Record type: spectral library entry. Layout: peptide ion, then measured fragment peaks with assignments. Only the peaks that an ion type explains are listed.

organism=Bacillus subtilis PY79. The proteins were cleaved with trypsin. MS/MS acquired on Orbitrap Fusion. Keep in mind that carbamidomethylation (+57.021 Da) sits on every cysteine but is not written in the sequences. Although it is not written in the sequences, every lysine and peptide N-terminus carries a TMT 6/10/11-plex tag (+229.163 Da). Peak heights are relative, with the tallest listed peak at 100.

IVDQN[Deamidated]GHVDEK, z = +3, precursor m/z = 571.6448
102.055 9 Imm-E
110.072 84 Imm-H
167.093 13 GH-CO internal
195.088 13 GH internal
230.171 73 tag ion
315.260 16 a1
343.256 25 b1
376.277 46 y1
442.324 24 b2
505.320 52 y2
557.352 51 b3
620.348 82 y3
657.416 13 a4
685.411 17 b4
719.416 60 y4
800.438 68 b5
856.469 12 y5
857.459 100 b6
966.524 43 a7
994.519 19 b7
Conf.: high

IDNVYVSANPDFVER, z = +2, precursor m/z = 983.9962
120.081 7 Imm-F
136.076 18 Imm-Y
175.119 32 y1
230.171 100 tag ion
315.260 9 a1
327.131 19 NPD internal
343.256 7 b1
360.157 8 PDF internal
458.284 24 b2
544.330 7 a3
550.301 30 y4
572.327 21 b3
643.402 8 a4
671.397 18 b4
834.462 21 b5
933.528 6 b6
1034.500 7 y9
Conf.: fairly high